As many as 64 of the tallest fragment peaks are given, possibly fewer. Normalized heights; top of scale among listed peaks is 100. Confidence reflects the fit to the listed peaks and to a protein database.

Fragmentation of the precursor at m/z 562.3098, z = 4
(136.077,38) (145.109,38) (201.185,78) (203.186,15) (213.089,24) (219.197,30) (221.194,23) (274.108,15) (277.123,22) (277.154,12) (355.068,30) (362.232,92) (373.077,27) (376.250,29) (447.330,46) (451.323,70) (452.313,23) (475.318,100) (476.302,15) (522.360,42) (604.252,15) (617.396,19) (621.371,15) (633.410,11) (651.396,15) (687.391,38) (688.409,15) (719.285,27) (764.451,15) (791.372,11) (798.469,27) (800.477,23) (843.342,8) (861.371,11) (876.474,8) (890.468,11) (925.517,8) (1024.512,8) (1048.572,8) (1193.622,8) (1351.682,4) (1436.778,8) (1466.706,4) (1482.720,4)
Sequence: [+304.2054]-GIPDLYDDAAIFEAK[+304.2054], 99%
Mods: an iTRAQ 8-plex tag on the N-terminus and an iTRAQ 8-plex tag on K15
Elemental formula: C89[13C]14H160N22[15N]2O31
Error: +0.4 ppm
Backbone bonds with an ion: 9 of 14
From protein: Squalene monooxygenase (SQLE, Q14534)
Location: 437-451
Species: Homo sapiens
Neutral mass: 2245.210 Da
Residues the ladder does not order: P3-D4, Y6-D8, A9-I11
Peak annotations:
475.318 → b2
362.232 → b1
451.323 → y1
447.330 → a2
522.360 → y2
136.077 → immonium Y
687.391 → b4
719.285 → internal PDLYDD
798.469 → y4
213.089 → internal PD
800.477 → b5
651.396 → y3
277.154 → internal LY
1193.622 → b8

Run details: Sample from Homo sapiens. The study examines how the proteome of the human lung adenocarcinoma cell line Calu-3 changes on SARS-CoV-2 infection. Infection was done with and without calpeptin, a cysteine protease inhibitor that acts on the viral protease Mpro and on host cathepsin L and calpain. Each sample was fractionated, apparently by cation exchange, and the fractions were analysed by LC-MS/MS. Conditions of this sample: strain: Calu-3; material: cells. The proteins underwent trypsin digestion. The data come from TripleTOF 5600.